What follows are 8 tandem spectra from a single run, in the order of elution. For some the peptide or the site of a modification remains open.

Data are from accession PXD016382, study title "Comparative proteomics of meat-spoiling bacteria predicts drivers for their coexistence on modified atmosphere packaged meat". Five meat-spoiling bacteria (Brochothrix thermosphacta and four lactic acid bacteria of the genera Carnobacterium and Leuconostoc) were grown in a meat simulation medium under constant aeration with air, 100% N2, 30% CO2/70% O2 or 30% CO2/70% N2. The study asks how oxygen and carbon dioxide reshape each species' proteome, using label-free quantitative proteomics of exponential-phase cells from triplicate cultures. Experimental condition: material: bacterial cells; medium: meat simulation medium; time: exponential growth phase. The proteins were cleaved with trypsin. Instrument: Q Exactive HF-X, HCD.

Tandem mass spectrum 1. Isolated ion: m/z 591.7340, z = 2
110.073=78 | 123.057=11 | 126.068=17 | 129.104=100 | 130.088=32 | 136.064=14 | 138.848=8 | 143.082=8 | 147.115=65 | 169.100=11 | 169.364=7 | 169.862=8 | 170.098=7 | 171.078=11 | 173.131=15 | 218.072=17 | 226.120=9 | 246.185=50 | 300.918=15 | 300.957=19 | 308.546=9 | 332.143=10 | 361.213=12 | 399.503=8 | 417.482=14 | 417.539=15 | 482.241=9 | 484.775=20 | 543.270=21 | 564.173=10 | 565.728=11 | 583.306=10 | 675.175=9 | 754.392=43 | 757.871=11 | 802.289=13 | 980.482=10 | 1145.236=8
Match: none found
Measured neutral mass: 1181.453 Da

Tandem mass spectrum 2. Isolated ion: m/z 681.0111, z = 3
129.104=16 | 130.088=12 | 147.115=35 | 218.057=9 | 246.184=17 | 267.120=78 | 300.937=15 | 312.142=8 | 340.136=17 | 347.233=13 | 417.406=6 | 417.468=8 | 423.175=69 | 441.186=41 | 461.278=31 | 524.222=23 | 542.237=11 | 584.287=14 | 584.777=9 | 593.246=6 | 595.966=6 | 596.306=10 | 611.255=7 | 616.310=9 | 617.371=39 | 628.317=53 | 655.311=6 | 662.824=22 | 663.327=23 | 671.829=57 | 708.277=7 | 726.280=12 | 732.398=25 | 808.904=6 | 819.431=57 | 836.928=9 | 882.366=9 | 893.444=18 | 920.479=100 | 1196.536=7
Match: none found
Measured neutral mass: 2040.011 Da

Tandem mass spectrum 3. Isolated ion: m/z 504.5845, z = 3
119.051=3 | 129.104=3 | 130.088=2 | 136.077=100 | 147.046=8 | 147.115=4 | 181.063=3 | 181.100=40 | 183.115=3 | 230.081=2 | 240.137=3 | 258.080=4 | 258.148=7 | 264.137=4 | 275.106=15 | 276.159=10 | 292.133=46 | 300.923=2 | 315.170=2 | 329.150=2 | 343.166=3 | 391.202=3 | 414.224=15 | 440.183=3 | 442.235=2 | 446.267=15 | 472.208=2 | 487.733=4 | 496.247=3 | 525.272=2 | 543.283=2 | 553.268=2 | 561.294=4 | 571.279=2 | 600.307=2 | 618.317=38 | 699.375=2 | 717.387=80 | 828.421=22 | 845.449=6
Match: unknown
Measured neutral mass: 1510.732 Da

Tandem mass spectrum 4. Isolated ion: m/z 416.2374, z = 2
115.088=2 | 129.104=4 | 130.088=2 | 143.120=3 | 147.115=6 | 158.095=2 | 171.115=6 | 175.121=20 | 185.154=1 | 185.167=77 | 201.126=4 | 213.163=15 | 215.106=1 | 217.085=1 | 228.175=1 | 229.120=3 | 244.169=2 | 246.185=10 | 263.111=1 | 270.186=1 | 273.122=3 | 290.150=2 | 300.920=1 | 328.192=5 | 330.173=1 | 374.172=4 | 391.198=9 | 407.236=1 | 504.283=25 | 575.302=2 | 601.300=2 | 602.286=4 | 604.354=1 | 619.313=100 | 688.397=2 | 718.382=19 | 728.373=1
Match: LVDLTDR 98%
Intensity explained: 86%
Measured neutral mass: 830.460 Da
Marked peaks:
158.095,y1-NH3
175.121,y1
185.167,a2
201.126,internal DL-CO
213.163,b2
215.106,internal VD
217.085,internal TD
229.120,internal DL
273.122,y2-NH3
290.150,y2
328.192,b3
330.173,internal DLT
374.172,y3-NH3
391.198,y3
407.236,precursor-H2O 2+
504.283,y4
601.300,y5-H2O
602.286,y5-NH3
619.313,y5
718.382,y6

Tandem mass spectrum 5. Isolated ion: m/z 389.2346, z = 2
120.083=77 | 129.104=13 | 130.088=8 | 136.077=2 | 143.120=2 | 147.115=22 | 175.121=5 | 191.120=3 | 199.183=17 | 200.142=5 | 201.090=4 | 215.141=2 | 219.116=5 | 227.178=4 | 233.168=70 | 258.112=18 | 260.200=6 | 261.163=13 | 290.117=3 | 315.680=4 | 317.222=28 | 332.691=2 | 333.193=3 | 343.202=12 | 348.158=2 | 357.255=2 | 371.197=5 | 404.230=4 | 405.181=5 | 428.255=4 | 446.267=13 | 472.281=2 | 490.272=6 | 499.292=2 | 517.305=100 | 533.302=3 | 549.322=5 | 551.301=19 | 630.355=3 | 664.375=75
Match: LFAEGLK 98%
Intensity explained: 82%
Measured neutral mass: 776.455 Da
Marked peaks:
120.083,imm F
129.104,y1-H2O
130.088,y1-NH3
147.115,y1
191.120,internal FA-CO
201.090,internal AE
219.116,internal FA
233.168,a2
258.112,internal AEG
260.200,y2
261.163,b2
317.222,y3
332.691,y6 2+
348.158,internal FAE
371.197,internal AEGL
405.181,internal FAEG
428.255,y4-H2O
446.267,y4
499.292,y5-H2O
517.305,y5
664.375,y6

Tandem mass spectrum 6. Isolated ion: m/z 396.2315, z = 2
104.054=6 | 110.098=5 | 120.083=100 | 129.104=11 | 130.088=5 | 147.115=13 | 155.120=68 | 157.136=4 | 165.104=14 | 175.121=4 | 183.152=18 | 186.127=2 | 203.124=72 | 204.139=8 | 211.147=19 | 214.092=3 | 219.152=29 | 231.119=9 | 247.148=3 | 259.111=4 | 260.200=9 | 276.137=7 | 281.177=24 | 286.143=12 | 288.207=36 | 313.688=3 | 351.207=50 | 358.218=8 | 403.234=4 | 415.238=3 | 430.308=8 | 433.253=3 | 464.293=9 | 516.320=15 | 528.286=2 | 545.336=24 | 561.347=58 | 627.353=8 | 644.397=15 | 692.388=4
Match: VMPIFGK 90%
Intensity explained: 60%
Measured neutral mass: 790.448 Da
Marked peaks:
104.054,imm M
120.083,imm F
129.104,y1-H2O
130.088,y1-NH3
147.115,y1
183.152,internal PI-CO
186.127,y2-H2O
203.124,a2
204.139,y2
211.147,internal PI
231.119,b2
281.177,y5 2+
351.207,y3
358.218,internal PIF
415.238,internal PIFG
464.293,y4
561.347,y5
692.388,y6

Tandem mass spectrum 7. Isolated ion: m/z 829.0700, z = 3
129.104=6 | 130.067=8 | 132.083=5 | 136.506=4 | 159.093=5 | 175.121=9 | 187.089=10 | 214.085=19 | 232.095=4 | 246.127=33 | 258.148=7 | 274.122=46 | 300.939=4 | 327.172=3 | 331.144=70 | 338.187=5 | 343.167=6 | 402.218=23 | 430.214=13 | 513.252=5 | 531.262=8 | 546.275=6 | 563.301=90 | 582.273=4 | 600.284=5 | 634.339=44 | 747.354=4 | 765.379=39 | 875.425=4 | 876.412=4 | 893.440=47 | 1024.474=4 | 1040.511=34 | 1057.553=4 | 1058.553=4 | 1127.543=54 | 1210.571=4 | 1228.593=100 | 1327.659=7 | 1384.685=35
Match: none found
Measured neutral mass: 2484.188 Da

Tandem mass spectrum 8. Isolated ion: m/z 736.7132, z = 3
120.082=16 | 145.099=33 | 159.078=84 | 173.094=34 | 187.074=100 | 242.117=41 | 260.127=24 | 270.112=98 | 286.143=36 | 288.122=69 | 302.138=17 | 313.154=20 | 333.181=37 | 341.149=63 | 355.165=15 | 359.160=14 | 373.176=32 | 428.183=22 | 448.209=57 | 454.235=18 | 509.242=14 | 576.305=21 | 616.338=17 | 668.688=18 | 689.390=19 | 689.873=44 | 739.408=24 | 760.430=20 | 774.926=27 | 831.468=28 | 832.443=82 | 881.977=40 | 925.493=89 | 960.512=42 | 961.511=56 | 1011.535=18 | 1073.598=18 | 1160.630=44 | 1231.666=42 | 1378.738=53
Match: unidentified
Measured neutral mass: 2207.118 Da